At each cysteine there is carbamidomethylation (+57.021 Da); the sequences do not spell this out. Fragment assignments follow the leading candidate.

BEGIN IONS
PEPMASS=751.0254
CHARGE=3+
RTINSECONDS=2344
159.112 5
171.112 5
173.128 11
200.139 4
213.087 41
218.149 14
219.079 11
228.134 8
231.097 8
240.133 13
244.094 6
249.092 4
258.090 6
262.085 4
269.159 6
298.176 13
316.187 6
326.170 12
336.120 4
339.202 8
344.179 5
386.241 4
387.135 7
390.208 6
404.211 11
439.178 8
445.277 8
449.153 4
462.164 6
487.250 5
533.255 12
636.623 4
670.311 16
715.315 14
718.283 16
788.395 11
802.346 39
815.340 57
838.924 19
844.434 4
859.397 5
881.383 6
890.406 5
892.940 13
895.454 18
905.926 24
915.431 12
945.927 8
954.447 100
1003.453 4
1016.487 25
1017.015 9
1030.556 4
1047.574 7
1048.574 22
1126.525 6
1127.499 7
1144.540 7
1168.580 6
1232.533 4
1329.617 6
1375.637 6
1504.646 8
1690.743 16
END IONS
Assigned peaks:
219.079: b2
445.277: y4
462.164: b4
715.315: b7-H2O
788.395: y15++
838.924: y16++
895.454: y17++
1003.453: b19++
1017.015: y19++
1232.533: b12
What it could be:
1) AM[Oxidation]NELTGGNAEQFGRVDAQVK - fairly high
Mods: oxidation on M2
Elemental formula: C93H151N29O34S
Error: -6.9 ppm
Cleavages seen: 7 of 20
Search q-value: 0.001
Protein match: Epl1 protein (SMACR_08232, A0A8S8ZGS8)
Order taken from the database: A1-M2, N3-E4, G7-Q12, F13-D17, A18-Q19, V20-K21

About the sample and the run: The sample was prepared from Sordaria macrospora. Sample details: strain: R19027 (wild type); genotype: wild type; genome: PRJNA391581; material: mycelium; time: 7 days; medium: BMM liquid medium; method: trypsin digestion, pH 8. The digest was prepared with trypsin.